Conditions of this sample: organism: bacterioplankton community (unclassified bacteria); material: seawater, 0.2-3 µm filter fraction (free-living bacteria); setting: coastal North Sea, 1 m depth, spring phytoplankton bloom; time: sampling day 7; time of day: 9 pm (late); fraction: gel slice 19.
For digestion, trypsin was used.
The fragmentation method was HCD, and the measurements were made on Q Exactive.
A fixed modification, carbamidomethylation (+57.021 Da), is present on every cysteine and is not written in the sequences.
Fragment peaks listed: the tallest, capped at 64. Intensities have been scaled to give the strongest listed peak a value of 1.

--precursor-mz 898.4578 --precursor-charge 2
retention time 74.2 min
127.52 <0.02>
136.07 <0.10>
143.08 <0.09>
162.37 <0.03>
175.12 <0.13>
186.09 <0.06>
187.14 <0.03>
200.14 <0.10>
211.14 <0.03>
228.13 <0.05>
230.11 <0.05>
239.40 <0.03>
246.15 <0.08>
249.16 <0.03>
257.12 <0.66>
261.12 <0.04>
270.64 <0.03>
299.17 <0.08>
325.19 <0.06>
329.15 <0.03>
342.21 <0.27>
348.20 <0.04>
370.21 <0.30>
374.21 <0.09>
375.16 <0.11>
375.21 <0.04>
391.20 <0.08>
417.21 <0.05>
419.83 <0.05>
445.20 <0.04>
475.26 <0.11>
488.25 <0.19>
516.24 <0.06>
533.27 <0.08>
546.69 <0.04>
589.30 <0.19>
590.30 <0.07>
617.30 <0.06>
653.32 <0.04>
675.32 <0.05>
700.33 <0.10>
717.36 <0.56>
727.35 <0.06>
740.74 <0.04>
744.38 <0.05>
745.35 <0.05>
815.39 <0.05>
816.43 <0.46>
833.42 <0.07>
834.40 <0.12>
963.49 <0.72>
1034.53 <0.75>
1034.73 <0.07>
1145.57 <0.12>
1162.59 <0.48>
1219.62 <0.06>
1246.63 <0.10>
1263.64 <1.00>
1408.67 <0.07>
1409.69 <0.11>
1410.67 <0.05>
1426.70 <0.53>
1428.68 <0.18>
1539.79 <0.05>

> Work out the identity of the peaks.
y1 at 175.12 | y2 at 246.15 | y3 at 374.21 | y4 at 475.26 | y5 at 589.30 | y6 at 717.36 | y7 at 816.43 | y8 at 963.49 | y9 at 1034.53 | y10 at 1162.59 | y11 at 1263.64 | y12 at 1426.70 | y13 at 1539.79 | b2 at 143.08 | b3 at 257.12 | b4 at 370.21 | b5 at 533.27 | b8 at 833.42 | y6-NH3 at 700.33 | y10-NH3 at 1145.57 | y12-NH3 at 1409.69 | b5-NH3 at 516.24 | b7-NH3 at 745.35 | a4 at 342.21 | internal-AN at 186.09 | internal-NL-CO at 200.14 | internal-NL at 228.13 | internal-TQ at 230.11 | internal-ANL at 299.17 | internal-NLY at 391.20 | immonium Y at 136.07

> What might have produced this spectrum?
AANLYTQAFVQNTQAR
Confidence: confident

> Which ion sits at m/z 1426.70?
It is y12 at m/z 1426.70: the last 12 residues (YTQAFVQNTQAR), charge 1+.

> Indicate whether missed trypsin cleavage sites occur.
No.